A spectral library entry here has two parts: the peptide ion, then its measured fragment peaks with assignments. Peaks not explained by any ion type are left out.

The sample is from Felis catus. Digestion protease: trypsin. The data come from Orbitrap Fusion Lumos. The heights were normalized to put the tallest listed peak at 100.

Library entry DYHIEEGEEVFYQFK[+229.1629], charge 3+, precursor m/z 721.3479
101.070[7] immonium Q,
102.054[11] immonium E,
110.071[15] immonium H,
120.080[77] immonium F,
136.075[65] immonium Y,
230.169[27] whole tag,
292.128[10] int(YQ),
376.274[82] y1,
398.145[8] b3-H2O,
416.155[61] b3,
487.197[5] b8^2+,
523.342[100] y2,
529.238[22] b4,
634.374[37] y3-NH3,
651.400[58] y3,
658.280[27] b5,
787.321[21] b6,
814.463[48] y4,
844.343[18] b7,
961.529[17] y5,
973.384[35] b8,
1074.437[5] a9,
1102.427[72] b9,
1173.503[8] a10,
1201.496[34] b10,
1348.555[6] b11
Certainty: 0.99

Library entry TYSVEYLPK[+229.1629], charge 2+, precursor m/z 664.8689
102.055[2] immonium E,
136.075[8] immonium Y,
159.112[3] int(SV-CO),
187.107[7] int(SV),
229.117[3] int(VE),
230.169[26] whole tag,
237.122[21] a2,
265.117[13] b2,
293.112[3] int(EY),
298.139[3] int(SVE-H2O),
316.150[6] int(SVE),
334.139[15] b3-H2O,
352.149[5] b3,
376.275[26] y1,
433.206[3] b4-H2O,
455.316[2] y2-H2O,
473.327[100] y2,
479.210[3] int(YSVE),
580.264[2] b5,
586.411[14] y3,
749.473[13] y4,
860.506[3] y5-H2O,
878.514[11] y5,
977.581[3] y6,
1064.614[2] y7
Certainty: 0.99

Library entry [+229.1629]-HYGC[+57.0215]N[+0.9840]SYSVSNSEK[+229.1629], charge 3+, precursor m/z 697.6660
110.071[26] immonium H,
136.075[41] immonium Y,
202.082[10] int(SN),
230.169[70] whole tag,
367.228[44] b1,
374.174[9] b4^2+,
376.275[69] y1,
431.689[65] b5^2+,
466.199[67] b6-H2O^2+,
475.204[62] b6^2+,
505.318[45] y2,
530.291[24] b2,
547.730[15] b7-H2O^2+,
587.311[28] b3,
591.247[88] b8-H2O^2+,
592.350[84] y3,
600.253[19] b8^2+,
689.368[13] y4-NH3,
706.391[54] y4,
747.340[24] b4,
776.396[43] y5-NH3,
793.422[100] y5,
862.371[48] b5,
921.403[14] a6,
931.389[17] b6-H2O,
949.399[31] b6,
962.498[15] y7-NH3,
979.531[17] y7,
1181.482[24] b8-H2O,
1199.500[18] b8
Certainty: 0.99

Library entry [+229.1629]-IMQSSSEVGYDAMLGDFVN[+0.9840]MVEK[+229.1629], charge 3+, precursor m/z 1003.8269
104.052[4] immonium M,
120.080[9] immonium F,
136.075[24] immonium Y,
193.096[5] int(GY-CO),
221.092[10] int(GY),
230.170[32] whole tag,
279.098[5] int(YD),
336.118[16] int(GYD),
343.253[7] b1,
376.275[34] y1,
435.187[12] int(VGYD),
474.294[9] b2,
505.317[38] y2,
602.352[14] b3,
604.386[42] y3,
689.382[15] b4,
735.426[39] y4,
776.415[28] b5,
833.427[10] y5-NH3,
845.433[6] b6-H2O,
850.452[100] y5,
863.446[12] b6,
949.522[30] y6,
974.473[8] b7-H2O,
992.489[85] b7,
1091.559[47] b8,
1148.577[40] b9,
1211.608[9] y8,
1250.623[6] y9-H2O,
1268.637[27] y9,
1311.641[7] b10,
1381.713[6] y10,
1426.667[12] b11,
1497.699[13] b12
Certainty: 0.99

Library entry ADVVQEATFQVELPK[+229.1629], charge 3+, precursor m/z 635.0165
101.070[4] immonium Q,
102.054[3] immonium E,
120.080[21] immonium F,
228.133[4] int(VQ),
229.118[5] int(VE),
230.169[27] whole tag,
237.167[17] y2^2+,
258.108[4] int(QE),
276.133[5] int(FQ),
286.139[12] b3,
329.145[3] int(QEA),
376.275[55] y1,
385.209[3] b4,
473.327[100] y2,
513.264[3] b5,
586.412[9] y3,
642.307[3] b6,
713.346[5] b7,
715.454[12] y4,
814.390[3] b8,
814.520[5] y5,
1089.519[3] b10
Certainty: 0.99